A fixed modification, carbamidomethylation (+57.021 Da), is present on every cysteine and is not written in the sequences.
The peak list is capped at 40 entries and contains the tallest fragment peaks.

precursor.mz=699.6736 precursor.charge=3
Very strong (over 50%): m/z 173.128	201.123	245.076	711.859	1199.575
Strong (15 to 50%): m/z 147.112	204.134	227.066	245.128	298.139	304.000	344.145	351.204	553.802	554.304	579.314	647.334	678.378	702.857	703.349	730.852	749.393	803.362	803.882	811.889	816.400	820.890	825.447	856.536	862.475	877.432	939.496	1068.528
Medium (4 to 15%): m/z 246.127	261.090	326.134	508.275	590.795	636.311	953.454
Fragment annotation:
mz,ion
245.076,b2
711.859,y12^2
811.889,y13-H2O^2
344.145,b3
703.349,y12-NH3^2
702.857,y12-H2O^2
351.204,y3
816.400,y7
227.066,b2-H2O
820.890,y13^2
877.432,y14^2
647.334,y11^2
147.112,y1
204.134,y2
590.795,y10^2
953.454,y8
326.134,b3-H2O
Suggested sequence: EDVIW(+31.99)ELLNHAQEHFGK
Confidence: high
Chemical formula: C94H137N25O30 | Theoretical neutral mass: 2095.9963 Da | Mass error: +1.3 ppm | Protein's organism: Bos taurus | Neutral mass: 2095.999 Da | Residues the ladder does not order: E1-D2, L8-N9, A11-H14

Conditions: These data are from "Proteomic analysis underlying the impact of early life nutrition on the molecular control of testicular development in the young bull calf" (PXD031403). The origin of the sample is Bos taurus. Experimental condition: material: testes parenchyma. The proteins had been digested by trypsin. The mass spectrometer used was Q Exactive, with HCD as the fragmentation method.